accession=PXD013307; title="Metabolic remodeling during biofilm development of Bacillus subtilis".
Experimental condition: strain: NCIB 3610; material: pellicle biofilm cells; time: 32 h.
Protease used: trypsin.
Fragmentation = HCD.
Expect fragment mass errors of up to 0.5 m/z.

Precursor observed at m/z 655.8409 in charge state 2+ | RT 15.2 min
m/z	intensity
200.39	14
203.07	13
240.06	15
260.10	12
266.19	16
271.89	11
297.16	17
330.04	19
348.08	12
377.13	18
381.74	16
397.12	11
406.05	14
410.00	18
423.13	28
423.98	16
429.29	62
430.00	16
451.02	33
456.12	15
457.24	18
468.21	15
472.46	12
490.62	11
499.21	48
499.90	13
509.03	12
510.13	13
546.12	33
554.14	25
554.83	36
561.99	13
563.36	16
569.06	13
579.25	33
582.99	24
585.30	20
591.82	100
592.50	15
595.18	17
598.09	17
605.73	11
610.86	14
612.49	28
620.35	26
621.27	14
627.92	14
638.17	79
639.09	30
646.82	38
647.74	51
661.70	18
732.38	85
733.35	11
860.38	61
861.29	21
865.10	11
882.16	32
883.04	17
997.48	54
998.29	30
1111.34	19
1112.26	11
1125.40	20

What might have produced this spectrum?
GQQHQFRPGQK
Reliability: firm, 99%

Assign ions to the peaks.
732.38,y6
429.29,y4
860.38,y7
997.48,y8
647.74,prec-NH3++
499.21,y8++
646.82,prec-H2O++
451.02,b4
579.25,b5
998.29,y8 M+1
423.13,a4
861.29,y7 M+1
585.30,y5
1125.40,y9
297.16,b3-NH3
563.36,y9++
733.35,y6 M+1

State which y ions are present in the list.
y4, y5, y6, y7, y8 and y9.

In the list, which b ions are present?
b4 and b5.